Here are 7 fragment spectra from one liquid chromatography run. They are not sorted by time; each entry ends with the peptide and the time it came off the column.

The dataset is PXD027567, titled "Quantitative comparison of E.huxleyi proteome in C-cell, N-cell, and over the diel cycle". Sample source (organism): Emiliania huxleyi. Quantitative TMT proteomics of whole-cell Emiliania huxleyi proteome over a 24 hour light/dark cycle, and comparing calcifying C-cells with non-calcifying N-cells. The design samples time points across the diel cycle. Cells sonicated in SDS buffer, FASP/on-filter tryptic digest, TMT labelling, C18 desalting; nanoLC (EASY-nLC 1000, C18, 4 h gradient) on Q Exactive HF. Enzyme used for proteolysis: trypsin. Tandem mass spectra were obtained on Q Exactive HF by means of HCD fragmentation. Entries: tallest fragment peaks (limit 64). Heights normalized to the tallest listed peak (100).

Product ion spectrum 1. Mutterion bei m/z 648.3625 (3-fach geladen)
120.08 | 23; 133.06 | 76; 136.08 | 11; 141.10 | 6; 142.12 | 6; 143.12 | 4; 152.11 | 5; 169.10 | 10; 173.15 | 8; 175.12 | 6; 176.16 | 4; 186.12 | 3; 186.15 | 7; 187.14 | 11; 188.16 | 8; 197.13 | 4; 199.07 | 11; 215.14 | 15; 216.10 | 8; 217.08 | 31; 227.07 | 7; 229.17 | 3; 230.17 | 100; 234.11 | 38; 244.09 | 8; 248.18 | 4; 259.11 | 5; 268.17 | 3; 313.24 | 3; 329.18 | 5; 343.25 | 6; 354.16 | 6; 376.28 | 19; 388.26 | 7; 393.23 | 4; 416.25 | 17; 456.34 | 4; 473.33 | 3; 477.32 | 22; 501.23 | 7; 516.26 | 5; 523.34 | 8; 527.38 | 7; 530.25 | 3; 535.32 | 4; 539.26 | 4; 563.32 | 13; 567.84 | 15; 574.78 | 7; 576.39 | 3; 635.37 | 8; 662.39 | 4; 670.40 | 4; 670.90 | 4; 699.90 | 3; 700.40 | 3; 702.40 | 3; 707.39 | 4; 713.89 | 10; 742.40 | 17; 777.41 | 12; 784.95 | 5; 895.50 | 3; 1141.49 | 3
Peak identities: 133.06 -> y_1 | 234.11 -> y_2 | 416.25 -> b_1 | 563.32 -> b_2 | 662.39 -> b_3 | 777.41 -> b_4 | 567.84 -> b_5++ | 713.89 -> b_7++ | 742.40 -> b_8++ | 216.10 -> y_2-H2O | 217.08 -> y_2-NH3 | 329.18 -> y_3-H2O | 388.26 -> a_1 | 535.32 -> a_2 | 187.14 -> internal LT-CO | 197.13 -> internal LT-H2O | 215.14 -> internal LT | 707.39 -> internal K[TMT6plex]YEG | 120.08 -> imm F | 136.08 -> imm Y | 230.17 -> whole tag
Hits:
  [TMT6plex]-WFVDK[TMT6plex]YEGILTN: 0.99
tR = 216.0 min

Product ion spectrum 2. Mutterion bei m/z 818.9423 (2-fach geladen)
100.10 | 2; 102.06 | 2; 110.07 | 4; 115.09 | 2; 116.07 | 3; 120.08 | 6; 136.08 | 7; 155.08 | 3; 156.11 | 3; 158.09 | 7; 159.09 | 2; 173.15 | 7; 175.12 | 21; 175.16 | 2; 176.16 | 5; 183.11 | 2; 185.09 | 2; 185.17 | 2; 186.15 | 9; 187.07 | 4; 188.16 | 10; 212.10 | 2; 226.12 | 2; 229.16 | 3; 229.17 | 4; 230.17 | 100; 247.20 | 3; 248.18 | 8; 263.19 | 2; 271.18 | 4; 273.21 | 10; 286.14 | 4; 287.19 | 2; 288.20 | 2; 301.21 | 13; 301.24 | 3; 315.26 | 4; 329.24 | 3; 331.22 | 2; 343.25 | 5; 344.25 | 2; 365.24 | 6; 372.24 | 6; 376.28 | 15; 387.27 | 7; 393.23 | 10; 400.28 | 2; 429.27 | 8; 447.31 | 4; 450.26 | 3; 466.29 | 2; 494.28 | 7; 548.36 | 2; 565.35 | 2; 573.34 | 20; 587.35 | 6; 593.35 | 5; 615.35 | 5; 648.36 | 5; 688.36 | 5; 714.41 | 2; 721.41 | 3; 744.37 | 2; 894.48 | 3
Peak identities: 175.12 -> y_1 | 288.20 -> y_2 | 387.27 -> y_3 | 573.34 -> y_5 | 688.36 -> y_6 | 393.23 -> b_1 | 494.28 -> b_2 | 593.35 -> b_3 | 721.41 -> b_4 | 158.09 -> y_1-NH3 | 271.18 -> y_2-NH3 | 365.24 -> a_1 | 466.29 -> a_2 | 565.35 -> a_3 | 286.14 -> internal GEV | 102.06 -> imm E | 136.08 -> imm Y | 230.17 -> whole tag
Hits:
  [TMT6plex]-YTVQLDDGEVLR: 0.99
tR = 146.1 min

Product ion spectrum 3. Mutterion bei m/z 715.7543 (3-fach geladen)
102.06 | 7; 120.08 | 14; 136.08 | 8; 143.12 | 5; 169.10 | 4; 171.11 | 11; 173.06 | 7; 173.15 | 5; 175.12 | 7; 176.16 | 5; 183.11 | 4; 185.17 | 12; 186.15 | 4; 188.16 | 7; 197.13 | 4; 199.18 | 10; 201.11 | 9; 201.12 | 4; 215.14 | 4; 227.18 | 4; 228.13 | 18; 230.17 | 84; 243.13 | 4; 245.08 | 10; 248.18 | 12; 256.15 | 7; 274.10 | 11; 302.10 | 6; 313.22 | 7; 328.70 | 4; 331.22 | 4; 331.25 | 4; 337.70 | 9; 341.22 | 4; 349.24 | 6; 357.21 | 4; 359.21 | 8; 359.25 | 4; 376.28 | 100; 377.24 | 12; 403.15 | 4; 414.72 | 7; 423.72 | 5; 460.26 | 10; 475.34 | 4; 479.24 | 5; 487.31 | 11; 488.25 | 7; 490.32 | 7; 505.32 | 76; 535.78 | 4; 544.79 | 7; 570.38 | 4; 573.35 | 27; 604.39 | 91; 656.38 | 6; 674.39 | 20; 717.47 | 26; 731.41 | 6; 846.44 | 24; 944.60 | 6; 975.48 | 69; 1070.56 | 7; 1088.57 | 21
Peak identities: 376.28 -> y_1 | 505.32 -> y_2 | 604.39 -> y_3 | 717.47 -> y_4 | 944.60 -> y_7 | 359.21 -> b_1 | 460.26 -> b_2 | 573.35 -> b_3 | 674.39 -> b_4 | 731.41 -> b_5 | 846.44 -> b_6 | 975.48 -> b_7 | 1088.57 -> b_8 | 359.25 -> y_1-NH3 | 487.31 -> y_2-H2O | 656.38 -> b_4-H2O | 1070.56 -> b_8-H2O | 331.22 -> a_1 | 143.12 -> internal LG-CO | 171.11 -> internal LG | 173.06 -> internal GD | 197.13 -> internal TL-H2O | 199.18 -> internal LL-CO | 215.14 -> internal TL | 227.18 -> internal LL | 228.13 -> internal LGG | 243.13 -> internal EL | 245.08 -> internal DE | 274.10 -> internal TGD | 302.10 -> internal GDE | 341.22 -> internal LLGG | 403.15 -> internal TGDE | 102.06 -> imm E | 230.17 -> whole tag
Hits:
  [TMT6plex]-ETLTGDELLGGLIVEK[TMT6plex]: 0.99
tR = 218.6 min

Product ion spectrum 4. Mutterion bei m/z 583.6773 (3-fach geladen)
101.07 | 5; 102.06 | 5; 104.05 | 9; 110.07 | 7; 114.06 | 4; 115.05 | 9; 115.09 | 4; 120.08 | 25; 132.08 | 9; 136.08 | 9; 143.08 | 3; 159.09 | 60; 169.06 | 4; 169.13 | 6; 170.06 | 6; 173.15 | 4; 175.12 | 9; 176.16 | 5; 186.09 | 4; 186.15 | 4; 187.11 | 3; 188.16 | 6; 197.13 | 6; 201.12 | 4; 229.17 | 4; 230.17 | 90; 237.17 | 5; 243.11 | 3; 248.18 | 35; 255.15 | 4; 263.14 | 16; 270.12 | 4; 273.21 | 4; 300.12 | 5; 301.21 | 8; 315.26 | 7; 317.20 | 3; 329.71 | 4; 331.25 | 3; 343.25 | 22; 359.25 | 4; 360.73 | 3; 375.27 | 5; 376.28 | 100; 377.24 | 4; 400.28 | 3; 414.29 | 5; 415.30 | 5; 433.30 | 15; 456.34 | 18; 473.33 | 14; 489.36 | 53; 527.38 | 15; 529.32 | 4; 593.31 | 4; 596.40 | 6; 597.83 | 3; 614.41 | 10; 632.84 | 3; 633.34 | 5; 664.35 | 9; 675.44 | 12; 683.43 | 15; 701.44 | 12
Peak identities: 376.28 -> y_1 | 489.36 -> y_2 | 675.44 -> y_3 | 343.25 -> b_1 | 456.34 -> b_2 | 527.38 -> b_3 | 614.41 -> b_4 | 701.44 -> b_5 | 359.25 -> y_1-NH3 | 329.71 -> y_3-NH3++ | 596.40 -> b_4-H2O | 683.43 -> b_5-H2O | 315.26 -> a_1 | 115.05 -> internal GG | 186.09 -> internal GQ | 243.11 -> internal GGQ | 101.07 -> imm Q | 104.05 -> imm M | 159.09 -> imm W | 230.17 -> whole tag
Hits:
  [TMT6plex]-LIASSMGGQWLK[TMT6plex]: 0.99
tR = 189.8 min

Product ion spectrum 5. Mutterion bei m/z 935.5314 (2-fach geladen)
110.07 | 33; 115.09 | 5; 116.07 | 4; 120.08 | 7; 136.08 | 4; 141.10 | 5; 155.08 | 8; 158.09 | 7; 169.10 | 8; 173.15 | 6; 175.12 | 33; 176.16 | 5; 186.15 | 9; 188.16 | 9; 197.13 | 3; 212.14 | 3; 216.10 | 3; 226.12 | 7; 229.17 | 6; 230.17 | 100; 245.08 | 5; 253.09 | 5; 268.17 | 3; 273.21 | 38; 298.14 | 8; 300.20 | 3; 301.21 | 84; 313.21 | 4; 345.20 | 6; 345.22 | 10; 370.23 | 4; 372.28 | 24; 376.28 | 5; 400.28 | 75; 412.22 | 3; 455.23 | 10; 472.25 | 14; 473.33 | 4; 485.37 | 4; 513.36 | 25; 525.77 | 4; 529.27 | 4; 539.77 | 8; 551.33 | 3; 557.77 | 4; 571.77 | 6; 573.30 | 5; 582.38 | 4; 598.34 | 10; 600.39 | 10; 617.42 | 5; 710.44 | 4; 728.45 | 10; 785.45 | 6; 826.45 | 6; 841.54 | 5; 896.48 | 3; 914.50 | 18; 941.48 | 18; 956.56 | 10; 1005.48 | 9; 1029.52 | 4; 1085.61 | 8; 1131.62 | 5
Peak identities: 175.12 -> y_1 | 472.25 -> y_4 | 573.30 -> y_5 | 785.45 -> y_7 | 914.50 -> y_8 | 1029.52 -> y_9 | 301.21 -> b_1 | 400.28 -> b_2 | 513.36 -> b_3 | 600.39 -> b_4 | 728.45 -> b_5 | 841.54 -> b_6 | 956.56 -> b_7 | 1085.61 -> b_8 | 158.09 -> y_1-NH3 | 455.23 -> y_4-NH3 | 896.48 -> y_8-H2O | 582.38 -> b_4-H2O | 710.44 -> b_5-H2O | 273.21 -> a_1 | 372.28 -> a_2 | 485.37 -> a_3 | 141.10 -> internal PA-CO | 169.10 -> internal PA | 216.10 -> internal SQ | 245.08 -> internal DE | 298.14 -> internal PAE | 230.17 -> whole tag
Hits:
  [TMT6plex]-AVISQIDELVTPAER: 0.99
tR = 195.8 min

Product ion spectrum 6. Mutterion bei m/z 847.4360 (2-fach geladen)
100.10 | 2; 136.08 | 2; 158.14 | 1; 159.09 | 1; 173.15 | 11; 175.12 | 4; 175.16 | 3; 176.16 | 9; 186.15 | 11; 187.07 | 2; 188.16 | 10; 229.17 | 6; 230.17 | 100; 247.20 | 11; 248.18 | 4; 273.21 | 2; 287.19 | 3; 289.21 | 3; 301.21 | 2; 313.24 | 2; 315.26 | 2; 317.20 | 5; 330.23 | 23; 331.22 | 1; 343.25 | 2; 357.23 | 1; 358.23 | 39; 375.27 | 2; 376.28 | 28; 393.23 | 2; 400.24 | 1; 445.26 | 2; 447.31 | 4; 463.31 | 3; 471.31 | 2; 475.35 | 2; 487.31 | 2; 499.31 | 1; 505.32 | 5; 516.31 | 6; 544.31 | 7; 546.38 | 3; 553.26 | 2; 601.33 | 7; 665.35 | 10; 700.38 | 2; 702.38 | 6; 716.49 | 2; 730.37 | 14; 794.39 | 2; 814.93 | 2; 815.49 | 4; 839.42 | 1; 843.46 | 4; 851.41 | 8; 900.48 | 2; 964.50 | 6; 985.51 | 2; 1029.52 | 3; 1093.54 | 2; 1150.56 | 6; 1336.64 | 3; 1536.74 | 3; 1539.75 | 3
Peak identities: 376.28 -> y_1 | 505.32 -> y_2 | 665.35 -> y_3 | 794.39 -> y_4 | 851.41 -> y_5 | 964.50 -> y_6 | 1093.54 -> y_7 | 1150.56 -> y_8 | 1336.64 -> y_9 | 358.23 -> b_1 | 544.31 -> b_2 | 601.33 -> b_3 | 730.37 -> b_4 | 843.46 -> b_5 | 900.48 -> b_6 | 1029.52 -> b_7 | 487.31 -> y_2-H2O | 330.23 -> a_1 | 516.31 -> a_2 | 702.38 -> a_4 | 187.07 -> internal GE | 159.09 -> imm W | 230.17 -> whole tag
Hits:
  [TMT6plex]-QWGELGEC[Carbamidomethyl]EK[TMT6plex]: 0.99
tR = 110.7 min

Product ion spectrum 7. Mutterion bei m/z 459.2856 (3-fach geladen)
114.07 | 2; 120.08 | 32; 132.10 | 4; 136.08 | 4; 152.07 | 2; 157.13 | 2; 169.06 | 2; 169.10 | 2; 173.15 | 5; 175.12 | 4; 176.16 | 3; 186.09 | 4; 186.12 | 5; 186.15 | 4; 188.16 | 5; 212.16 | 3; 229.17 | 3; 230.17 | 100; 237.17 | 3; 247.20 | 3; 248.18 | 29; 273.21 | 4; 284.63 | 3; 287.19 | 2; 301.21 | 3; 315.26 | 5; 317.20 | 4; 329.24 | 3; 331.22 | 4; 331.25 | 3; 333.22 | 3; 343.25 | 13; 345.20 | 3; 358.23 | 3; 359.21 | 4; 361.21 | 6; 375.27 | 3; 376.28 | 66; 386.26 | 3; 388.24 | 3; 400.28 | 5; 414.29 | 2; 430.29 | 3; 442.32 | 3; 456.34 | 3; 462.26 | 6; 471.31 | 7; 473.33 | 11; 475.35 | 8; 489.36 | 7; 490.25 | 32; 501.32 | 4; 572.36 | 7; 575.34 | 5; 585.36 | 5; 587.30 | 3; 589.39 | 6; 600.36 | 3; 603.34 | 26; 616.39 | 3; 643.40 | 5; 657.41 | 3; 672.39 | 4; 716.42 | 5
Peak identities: 376.28 -> y_1 | 475.35 -> y_2 | 589.39 -> y_3 | 361.21 -> b_1 | 490.25 -> b_2 | 603.34 -> b_3 | 716.42 -> b_4 | 572.36 -> y_3-NH3 | 643.40 -> y_4-NH3 | 333.22 -> a_1 | 462.26 -> a_2 | 575.34 -> a_3 | 230.17 -> whole tag
Hits:
  [TMT6plex]-MELLANVK[TMT6plex]: 0.99
tR = 163.9 min